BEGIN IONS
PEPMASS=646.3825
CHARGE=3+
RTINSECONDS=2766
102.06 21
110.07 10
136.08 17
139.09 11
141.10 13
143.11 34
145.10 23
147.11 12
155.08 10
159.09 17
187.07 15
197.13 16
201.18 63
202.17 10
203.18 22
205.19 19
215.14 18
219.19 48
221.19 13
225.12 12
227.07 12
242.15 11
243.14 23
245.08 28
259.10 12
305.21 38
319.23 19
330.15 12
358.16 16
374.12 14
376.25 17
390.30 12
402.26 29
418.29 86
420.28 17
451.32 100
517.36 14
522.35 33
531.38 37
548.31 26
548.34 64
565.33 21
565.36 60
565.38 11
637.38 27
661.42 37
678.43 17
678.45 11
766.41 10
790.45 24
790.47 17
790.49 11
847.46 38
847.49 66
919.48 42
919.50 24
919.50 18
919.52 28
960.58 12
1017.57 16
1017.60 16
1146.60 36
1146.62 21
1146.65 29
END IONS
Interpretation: (+304.21)-LLNSDLGELINK(+304.21)
ID confidence: 0.99
Modified residues: an iTRAQ 8-plex tag on the N-terminus and an iTRAQ 8-plex tag on K12
Molecular formula: C72[13C]14H149N21[15N]2O26
Calculated monoisotopic mass: 1936.1455 Da
Precursor mass error: -10.2 ppm
Explained intensity: 35%
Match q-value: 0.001
From protein: Focal adhesion kinase 1 (PTK2, A0ABI7WG58)
Species: Felis catus
Observed mass: 1936.126 Da
Order taken from the database: N3-D5
Ion assignments: 451.32 [y1+] | 565.36 [y2+] | 678.45 [y3+] | 418.29 [b1+] | 531.38 [b2+] | 847.49 [b5+] | 960.58 [b6+] | 1017.60 [b7+] | 1146.62 [b8+] | 548.34 [y2-NH3+] | 661.42 [y3-NH3+] | 390.30 [a1+] | 305.21 [whole tag]

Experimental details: The origin of the sample is Felis catus. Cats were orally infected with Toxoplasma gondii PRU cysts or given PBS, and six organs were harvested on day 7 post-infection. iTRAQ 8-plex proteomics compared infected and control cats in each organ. Tissue lysed in urea/thiourea, trypsin digestion, 8-plex iTRAQ labelling, SCX into 20 fractions, nanoLC on C18, TripleTOF 5600 data-dependent acquisition. Digestion: trypsin. The mass spectrometer used for acquisition was TripleTOF 5600.